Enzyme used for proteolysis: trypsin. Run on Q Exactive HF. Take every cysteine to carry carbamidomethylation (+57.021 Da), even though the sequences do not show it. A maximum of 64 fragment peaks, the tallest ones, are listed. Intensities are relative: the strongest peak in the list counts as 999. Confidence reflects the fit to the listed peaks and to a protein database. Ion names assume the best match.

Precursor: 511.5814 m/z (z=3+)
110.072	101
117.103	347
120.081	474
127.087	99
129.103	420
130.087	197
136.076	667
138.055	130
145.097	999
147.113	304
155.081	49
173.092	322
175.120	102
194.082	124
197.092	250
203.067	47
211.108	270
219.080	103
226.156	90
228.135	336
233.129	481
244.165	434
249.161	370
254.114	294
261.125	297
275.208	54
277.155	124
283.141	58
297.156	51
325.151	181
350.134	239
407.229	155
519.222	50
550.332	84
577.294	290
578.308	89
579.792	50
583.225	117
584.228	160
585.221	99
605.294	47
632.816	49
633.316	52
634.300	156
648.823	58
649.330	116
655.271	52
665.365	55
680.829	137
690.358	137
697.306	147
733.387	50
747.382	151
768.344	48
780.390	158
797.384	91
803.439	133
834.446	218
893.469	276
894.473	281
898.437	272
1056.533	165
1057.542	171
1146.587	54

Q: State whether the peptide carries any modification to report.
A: Yes, modified as follows: oxidation on M9.

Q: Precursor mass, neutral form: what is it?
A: It is 1531.722 Da, since (m/z − 1.00728) × 3 gives that value.

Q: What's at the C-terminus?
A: K, that is, lysine.

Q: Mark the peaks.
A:
147.113 → y1
244.165 → y2
407.229 → y3
797.384 → y6
898.437 → y7
579.792 → y9(2+)
680.829 → y11(2+)
173.092 → b2
129.103 → y1-H2O
130.087 → y1-NH3
226.156 → y2-H2O
605.294 → y5-CH4SO
733.387 → y6-CH4SO
648.823 → y11-CH4SO(2+)
155.081 → b2-H2O
145.097 → a2
350.134 → int. SDF
120.081 → imm F
136.076 → imm Y

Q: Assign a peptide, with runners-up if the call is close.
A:
1) TASDFITKM[+15.9949]DYPK | secure, 99%

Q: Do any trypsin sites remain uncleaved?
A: Yes: after K8 (1 in all).

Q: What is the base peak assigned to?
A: At m/z 145.097 the ion is a2, which denotes the first 2 residues (TA), charge 1+, minus CO.

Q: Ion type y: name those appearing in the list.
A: y1, y2, y3, y6, y7, y9 and y11.

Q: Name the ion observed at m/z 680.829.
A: Assignment for m/z 680.829: y11(2+), i.e. the last 11 residues (SDFITKMDYPK), charge 2+.